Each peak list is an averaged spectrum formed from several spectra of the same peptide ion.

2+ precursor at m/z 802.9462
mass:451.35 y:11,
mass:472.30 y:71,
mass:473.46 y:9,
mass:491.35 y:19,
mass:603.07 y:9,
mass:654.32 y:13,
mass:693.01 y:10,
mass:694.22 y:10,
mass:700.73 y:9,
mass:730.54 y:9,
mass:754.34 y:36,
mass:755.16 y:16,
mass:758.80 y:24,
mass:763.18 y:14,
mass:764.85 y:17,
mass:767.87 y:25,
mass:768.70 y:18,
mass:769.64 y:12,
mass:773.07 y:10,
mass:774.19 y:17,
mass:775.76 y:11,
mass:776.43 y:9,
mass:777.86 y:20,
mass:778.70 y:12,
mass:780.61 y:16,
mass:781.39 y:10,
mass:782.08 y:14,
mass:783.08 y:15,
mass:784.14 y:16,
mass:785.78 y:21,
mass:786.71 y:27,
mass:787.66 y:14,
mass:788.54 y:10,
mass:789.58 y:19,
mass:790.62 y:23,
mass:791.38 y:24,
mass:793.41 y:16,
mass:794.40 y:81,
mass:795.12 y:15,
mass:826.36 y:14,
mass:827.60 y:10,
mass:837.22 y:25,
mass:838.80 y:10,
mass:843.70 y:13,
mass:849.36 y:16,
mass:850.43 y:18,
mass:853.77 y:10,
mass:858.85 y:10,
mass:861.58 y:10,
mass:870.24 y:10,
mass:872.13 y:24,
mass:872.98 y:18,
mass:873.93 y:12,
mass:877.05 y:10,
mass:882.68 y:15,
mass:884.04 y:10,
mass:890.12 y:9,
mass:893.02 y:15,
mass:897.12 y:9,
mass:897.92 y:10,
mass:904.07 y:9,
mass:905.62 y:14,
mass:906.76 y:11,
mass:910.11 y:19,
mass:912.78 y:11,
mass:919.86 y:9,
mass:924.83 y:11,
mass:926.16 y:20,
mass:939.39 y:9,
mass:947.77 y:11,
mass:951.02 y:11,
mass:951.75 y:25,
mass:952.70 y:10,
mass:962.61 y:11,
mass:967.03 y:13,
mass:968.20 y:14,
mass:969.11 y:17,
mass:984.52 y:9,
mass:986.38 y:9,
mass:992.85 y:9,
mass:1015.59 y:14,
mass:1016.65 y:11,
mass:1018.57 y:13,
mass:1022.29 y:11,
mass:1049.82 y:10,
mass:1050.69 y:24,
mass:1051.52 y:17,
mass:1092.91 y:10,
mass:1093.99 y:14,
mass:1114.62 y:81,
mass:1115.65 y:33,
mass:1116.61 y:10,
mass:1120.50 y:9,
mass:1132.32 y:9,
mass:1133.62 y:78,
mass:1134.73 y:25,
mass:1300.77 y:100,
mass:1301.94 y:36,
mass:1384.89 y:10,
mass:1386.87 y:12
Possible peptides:
1. [+304.2054]-WYNHIDALLR [0.99]
Mods: an iTRAQ 8-plex tag on the N-terminus | Chemical formula: C68[13C]7H113N20[15N]O18 | Bond coverage: 5 of 9 | Source protein: Elongation factor 1-delta 1 (At1g30230, P48006) | Location: 56-65 | Protein's organism: Arabidopsis thaliana
Assignments:
ion	m/z
y(4)	472.30
y(8)	951.75
y(9)	1114.62
b(1)	491.35
b(2)	654.32
b(4)	905.62
b(5)	1018.57
b(6)	1133.62
b(8)-NH3	1300.77
precursor-H2O^2	794.40
y(4) iso1	473.46
y(8) iso1	952.70
y(9) iso1	1115.65
b(6) iso1	1134.73
b(8)-NH3 iso1	1301.94

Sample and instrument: The sample was obtained from Arabidopsis thaliana. Fragmentation technique: CID. The fragment scans are low resolution (about ±0.5 m/z).